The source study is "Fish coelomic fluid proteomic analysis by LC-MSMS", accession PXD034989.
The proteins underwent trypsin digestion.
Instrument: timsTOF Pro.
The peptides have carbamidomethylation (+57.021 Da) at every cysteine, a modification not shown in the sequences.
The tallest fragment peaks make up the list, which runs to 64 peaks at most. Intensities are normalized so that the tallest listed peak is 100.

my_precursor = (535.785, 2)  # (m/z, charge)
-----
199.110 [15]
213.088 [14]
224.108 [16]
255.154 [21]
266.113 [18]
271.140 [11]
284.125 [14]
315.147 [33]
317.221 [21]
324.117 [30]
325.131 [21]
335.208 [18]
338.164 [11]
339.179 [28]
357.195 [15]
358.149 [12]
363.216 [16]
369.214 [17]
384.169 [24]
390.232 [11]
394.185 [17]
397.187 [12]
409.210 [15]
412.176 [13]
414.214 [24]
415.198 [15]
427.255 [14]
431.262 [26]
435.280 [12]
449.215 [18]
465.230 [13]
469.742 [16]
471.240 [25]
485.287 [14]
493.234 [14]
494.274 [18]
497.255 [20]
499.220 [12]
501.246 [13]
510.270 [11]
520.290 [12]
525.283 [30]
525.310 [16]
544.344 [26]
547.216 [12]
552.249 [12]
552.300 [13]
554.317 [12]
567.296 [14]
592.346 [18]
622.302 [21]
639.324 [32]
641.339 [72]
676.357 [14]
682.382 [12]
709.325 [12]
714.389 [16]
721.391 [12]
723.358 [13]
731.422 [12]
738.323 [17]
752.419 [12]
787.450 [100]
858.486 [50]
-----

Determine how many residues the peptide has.
Its length is 10 residues.

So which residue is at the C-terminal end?
Lysine, K.

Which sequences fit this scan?
DPAGWLNVAK
Probability: 0.99

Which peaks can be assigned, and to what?
317.221 y3
431.262 y4
544.344 y5
787.450 y7
858.486 y8
213.088 b2
284.125 b3
266.113 b3-H2O
622.302 b6-H2O
315.147 AGW internal
357.195 GWL internal
414.214 WLN internal
471.240 GWLN internal
525.283 PAGWL internal
639.324 PAGWLN internal

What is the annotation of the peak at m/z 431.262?
m/z 431.262 is labelled y4, which refers to the last 4 residues (NVAK), charge 1+.

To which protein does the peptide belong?
Cadherin-1 (LOC116047882, A0A8C9XD45, Sander lucioperca), residues 554 to 563 (other genes whose proteins hold it: 1).

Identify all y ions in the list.
y3, y4, y5, y7 and y8.